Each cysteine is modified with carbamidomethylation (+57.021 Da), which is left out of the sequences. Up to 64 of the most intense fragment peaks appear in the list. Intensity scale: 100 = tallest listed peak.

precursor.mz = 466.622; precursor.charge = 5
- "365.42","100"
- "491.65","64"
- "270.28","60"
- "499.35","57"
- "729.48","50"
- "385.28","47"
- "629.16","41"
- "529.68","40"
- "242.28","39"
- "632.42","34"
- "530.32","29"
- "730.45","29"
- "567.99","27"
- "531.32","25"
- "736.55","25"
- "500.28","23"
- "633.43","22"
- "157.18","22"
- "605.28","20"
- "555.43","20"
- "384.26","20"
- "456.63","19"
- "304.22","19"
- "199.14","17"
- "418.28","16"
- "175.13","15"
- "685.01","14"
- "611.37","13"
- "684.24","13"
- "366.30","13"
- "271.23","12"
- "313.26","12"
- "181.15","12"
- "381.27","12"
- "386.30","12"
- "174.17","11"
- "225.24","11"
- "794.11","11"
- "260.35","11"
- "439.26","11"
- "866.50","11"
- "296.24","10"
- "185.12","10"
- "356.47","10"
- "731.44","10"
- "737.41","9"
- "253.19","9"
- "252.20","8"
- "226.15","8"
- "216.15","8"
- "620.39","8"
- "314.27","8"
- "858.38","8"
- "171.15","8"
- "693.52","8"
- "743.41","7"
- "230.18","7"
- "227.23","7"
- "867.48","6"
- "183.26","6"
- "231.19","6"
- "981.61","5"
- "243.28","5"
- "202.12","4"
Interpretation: RINN(+0.98)EDN(+0.98)SQFKDHPTLNER
Match confidence: possible
Other contenders: RIN(+0.98)NEDN(+0.98)SQFKDHPTLNER (possible); RINN(+0.98)EDNSQ(+0.98)FKDHPTLNER (unlikely)
Protein match: Serine/threonine-protein kinase tousled-like 1 (TLK1, Q9UKI8); Location: 437-455; Taxon: Homo sapiens
Peak labels for the leading candidate: {"175.13": "y1", "304.22": "y2", "418.28": "y3", "531.32": "y4", "632.42": "y5", "729.48": "y6", "365.42": "y6^2", "866.50": "y7", "981.61": "y8", "555.43": "y9^2", "629.16": "y10^2", "736.55": "y12^2", "794.11": "y13^2", "529.68": "y13^3", "270.28": "b2", "384.26": "b3", "499.35": "b4", "743.41": "b6", "858.38": "b7", "157.18": "y1-18", "252.20": "b2-18", "242.28": "a2", "491.65": "y12^3 or y8^2", "500.28": "b4 13C", "730.45": "y6 13C", "867.48": "y7 13C"}

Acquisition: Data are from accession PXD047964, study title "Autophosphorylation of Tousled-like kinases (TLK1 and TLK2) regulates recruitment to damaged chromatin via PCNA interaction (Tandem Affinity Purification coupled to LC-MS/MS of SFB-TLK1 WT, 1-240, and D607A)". The material is from Homo sapiens. Recorded for this sample: strain: HEK293T; material: cells; treatment: tandem affinity purification with SFB-TLK1 bait; extract: streptavidin and S-protein affinity purified complexes. Proteolytic enzyme: trypsin. Data acquired on Orbitrap Fusion Lumos. Fragments were measured at unit resolution, so match them within 0.5 m/z.